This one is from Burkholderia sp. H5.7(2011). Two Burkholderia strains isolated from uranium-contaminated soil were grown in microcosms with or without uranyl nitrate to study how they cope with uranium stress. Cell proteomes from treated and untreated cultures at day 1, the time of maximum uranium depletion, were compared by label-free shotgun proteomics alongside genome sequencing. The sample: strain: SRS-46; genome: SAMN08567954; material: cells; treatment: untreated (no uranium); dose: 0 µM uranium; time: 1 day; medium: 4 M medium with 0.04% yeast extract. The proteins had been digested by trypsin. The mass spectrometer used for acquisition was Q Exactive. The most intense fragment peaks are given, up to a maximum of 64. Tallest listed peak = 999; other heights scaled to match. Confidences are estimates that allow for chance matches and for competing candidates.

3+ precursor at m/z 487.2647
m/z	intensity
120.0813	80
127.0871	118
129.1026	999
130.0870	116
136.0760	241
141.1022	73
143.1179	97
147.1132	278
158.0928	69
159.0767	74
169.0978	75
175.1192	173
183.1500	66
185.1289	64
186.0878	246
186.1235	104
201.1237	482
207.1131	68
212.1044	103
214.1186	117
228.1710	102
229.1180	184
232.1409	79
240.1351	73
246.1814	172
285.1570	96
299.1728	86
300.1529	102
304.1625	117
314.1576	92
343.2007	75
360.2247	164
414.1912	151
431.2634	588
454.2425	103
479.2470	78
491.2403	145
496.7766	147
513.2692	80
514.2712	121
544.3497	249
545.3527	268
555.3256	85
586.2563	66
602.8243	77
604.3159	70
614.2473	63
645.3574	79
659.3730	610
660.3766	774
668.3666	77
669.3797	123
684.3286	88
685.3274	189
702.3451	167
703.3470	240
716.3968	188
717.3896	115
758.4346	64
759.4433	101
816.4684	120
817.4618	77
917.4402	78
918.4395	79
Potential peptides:
* VKSDNTGVDIANVK - confident, 99%
Modified residues: none
Error: +3.0 ppm
Bonds covered: 9 of 13
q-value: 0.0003
Neutral mass: 1458.772 Da
Annotation: [(129.1026, "y1-H2O"), (130.0870, "y1-NH3"), (147.1132, "y1"), (228.1710, "b2"), (246.1814, "y2"), (285.1570, "internal-ANV"), (299.1728, "internal-IAN"), (314.1576, "b6-H2O^2"), (343.2007, "y3-NH3"), (360.2247, "y3"), (431.2634, "y4"), (454.2425, "y13^3"), (544.3497, "y5"), (659.3730, "y6"), (684.3286, "b7-H2O"), (702.3451, "b7"), (758.4346, "y7")]